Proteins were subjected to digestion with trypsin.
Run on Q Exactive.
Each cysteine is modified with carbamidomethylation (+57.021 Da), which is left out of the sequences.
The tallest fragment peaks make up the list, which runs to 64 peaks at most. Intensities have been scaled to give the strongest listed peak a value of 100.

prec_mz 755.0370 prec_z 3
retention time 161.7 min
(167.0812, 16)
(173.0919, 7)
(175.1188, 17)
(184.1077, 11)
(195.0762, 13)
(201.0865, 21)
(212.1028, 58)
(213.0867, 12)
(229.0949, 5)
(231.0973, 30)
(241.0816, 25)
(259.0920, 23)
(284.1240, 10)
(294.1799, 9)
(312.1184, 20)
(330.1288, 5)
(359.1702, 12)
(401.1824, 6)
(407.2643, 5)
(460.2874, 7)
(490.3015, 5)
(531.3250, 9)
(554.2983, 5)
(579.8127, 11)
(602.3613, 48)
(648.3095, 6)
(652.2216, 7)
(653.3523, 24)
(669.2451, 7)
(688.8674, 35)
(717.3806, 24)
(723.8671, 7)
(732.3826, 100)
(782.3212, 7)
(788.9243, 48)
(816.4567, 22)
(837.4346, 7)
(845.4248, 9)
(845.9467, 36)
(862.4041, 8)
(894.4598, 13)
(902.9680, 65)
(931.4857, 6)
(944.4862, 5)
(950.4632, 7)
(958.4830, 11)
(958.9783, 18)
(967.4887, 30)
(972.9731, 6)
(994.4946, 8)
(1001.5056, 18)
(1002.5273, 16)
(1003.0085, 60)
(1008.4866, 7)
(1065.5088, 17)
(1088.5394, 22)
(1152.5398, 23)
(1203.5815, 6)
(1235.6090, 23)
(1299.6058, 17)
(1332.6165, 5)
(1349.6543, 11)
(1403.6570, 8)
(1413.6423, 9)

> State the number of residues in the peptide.
It contains 21 residues.

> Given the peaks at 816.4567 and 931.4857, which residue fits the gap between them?
The gap equals 115.0290 and corresponds to aspartate (D), which has a residue mass of 115.0269.

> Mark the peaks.
mz,ion
175.12,y1 +R
460.29,y4 +TLA
531.33,y5 +A
602.36,y6 +A
816.46,y8 +VD
931.49,y9 +D
1002.53,y10 +A
579.81,y11++ +R
653.35,y12++ +F
688.87,y13++ +A
732.38,y14++ +S
788.92,y15++ +L
845.95,y16++ +N
902.97,y17++ +N
967.49,y18++ +E
1003.01,y19++ +A
259.09,b2 +EE
330.13,b3 +A
1332.62,b12
723.87,y14-NH3++
837.43,y16-NH3++
894.46,y17-NH3++
958.48,y18-H2O++
958.98,y18-NH3++
994.49,y19-NH3++
241.08,b2-H2O
312.12,b3-H2O
669.25,b6-H2O
231.10,a2
173.09,internal AT
201.09,internal EA
229.09,internal NN

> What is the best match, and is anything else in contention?
EEAENNLSAFRADVDAATLAR
Confidence: 0.99

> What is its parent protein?
Desmin (desma, F1R8W3), residues 196 to 216 (shared; other genes: 1).

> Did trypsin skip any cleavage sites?
The sequence shows 1: after R11.